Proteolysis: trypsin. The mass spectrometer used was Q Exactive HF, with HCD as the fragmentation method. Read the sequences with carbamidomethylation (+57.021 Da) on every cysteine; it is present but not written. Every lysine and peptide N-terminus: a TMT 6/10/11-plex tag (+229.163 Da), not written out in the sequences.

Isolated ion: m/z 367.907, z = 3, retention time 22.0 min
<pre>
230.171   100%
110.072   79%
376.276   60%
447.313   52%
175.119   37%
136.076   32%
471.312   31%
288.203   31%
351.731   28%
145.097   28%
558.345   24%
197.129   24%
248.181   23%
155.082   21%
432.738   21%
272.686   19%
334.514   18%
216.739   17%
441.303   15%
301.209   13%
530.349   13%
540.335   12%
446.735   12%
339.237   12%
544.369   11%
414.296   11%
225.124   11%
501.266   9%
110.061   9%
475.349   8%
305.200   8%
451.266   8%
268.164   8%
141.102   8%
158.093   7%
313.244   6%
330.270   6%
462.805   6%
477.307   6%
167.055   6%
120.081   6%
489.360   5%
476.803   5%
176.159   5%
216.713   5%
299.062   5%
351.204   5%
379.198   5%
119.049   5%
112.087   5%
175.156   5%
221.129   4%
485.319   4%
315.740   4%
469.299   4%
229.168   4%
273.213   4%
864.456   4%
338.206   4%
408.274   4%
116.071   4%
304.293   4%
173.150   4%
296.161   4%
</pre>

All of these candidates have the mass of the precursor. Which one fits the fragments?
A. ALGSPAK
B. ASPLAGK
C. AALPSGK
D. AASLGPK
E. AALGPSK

A: ALGSPAK. Matched b and y ions per candidate: 8 for A, 2 for B, 3 for C, 3 for D and 3 for E.

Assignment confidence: 0.95
Matched peaks:
  230.17 whole tag
  376.28 y1
  447.31 y2
  471.31 b3
  558.35 b4
  272.69 y3^2
  301.21 b1
  530.35 a4
  540.34 b4-18
  544.37 y3
  414.30 b2
  273.21 a1